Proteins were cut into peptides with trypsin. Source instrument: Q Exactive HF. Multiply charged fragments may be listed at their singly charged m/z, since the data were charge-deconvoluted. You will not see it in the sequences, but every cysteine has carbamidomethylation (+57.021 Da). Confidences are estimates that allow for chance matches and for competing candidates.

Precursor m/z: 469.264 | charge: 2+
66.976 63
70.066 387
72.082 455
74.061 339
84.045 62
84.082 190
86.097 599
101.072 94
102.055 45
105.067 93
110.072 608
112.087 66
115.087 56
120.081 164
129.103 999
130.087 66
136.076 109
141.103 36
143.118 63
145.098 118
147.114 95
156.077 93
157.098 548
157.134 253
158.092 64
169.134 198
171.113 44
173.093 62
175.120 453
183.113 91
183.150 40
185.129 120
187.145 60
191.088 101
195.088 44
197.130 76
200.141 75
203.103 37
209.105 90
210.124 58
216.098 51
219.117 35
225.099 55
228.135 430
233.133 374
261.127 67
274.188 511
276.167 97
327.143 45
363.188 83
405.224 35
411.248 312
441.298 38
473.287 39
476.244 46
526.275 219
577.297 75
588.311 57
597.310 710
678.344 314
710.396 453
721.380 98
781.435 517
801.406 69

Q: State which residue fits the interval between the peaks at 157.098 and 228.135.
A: The peaks are 71.037 apart, matching alanine (A) with residue mass 71.037.

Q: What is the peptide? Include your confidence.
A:
* GVALADHVR: near certain

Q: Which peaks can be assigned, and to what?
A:
72.082 → imm(V)
86.097 → imm(L/I)
110.072 → imm(H)
112.087 → imm(R-NH3)
129.103 → a2
143.118 → int VA-CO
157.098 → b2
157.134 → int AL-CO
158.092 → y1-NH3
171.113 → int VA
175.120 → y1
185.129 → int AL
200.141 → a3
210.124 → b3-H2O
228.135 → b3
274.188 → y2
411.248 → y3
526.275 → y4
597.310 → y5
710.396 → y6
781.435 → y7

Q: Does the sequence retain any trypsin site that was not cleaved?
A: No missed cleavages.

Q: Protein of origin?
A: Trehalose 6-phosphate phosphatase (otsB, A0ABY3Z1I4), residues 201 to 209.

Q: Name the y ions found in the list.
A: y1, y2, y3, y4, y5, y6 and y7.

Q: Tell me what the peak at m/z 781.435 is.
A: mz=781.435; ion=y7; description=the last 7 residues (ALADHVR), charge 1+